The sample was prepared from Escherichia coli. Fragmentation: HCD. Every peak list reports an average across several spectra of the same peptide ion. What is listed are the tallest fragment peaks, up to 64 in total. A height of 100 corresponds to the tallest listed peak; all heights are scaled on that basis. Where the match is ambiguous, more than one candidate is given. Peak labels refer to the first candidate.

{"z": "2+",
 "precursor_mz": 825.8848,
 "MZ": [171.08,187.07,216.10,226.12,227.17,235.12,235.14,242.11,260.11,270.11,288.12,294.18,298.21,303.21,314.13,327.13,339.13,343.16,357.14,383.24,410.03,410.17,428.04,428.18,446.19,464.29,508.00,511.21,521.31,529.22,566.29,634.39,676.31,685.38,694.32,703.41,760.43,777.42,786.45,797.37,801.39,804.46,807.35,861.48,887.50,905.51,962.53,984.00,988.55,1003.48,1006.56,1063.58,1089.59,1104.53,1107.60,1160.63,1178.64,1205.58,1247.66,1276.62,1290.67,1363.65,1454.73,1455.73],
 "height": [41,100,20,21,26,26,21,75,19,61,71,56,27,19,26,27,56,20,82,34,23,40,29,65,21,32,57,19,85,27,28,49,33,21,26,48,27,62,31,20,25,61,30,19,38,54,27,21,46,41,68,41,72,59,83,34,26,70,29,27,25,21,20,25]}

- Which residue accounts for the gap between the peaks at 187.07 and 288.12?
  Observed 101.05, residue mass 101.05, matched to threonine (T).

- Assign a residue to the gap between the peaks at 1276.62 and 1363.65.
  With a residue mass of 87.03, serine (S) matches the gap of 87.03.

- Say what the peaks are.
  187.07: b2
521.31: y5
1107.60: y11-H3PO4
357.14: b4-H2O
288.12: b3
1205.58: y11
1006.56: y10-H3PO4
428.18: b5-H2O
804.46: y8-H3PO4
270.11: b3-H2O
1104.53: y10
294.18: y2
905.51: y9-H3PO4
634.39: y6
703.41: y7-H3PO4
1003.48: y9
464.29: y4
529.22: b6-H2O
1276.62: y12
1178.64: y12-H3PO4
801.39: y7
446.19: b5
1363.65: y13

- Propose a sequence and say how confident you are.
  1. DATSATTTTS[Phospho]LGGLFK [98%]

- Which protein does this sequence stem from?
  GTP cyclohydrolase 1 (folE, P0A6T5), residues 190 to 205.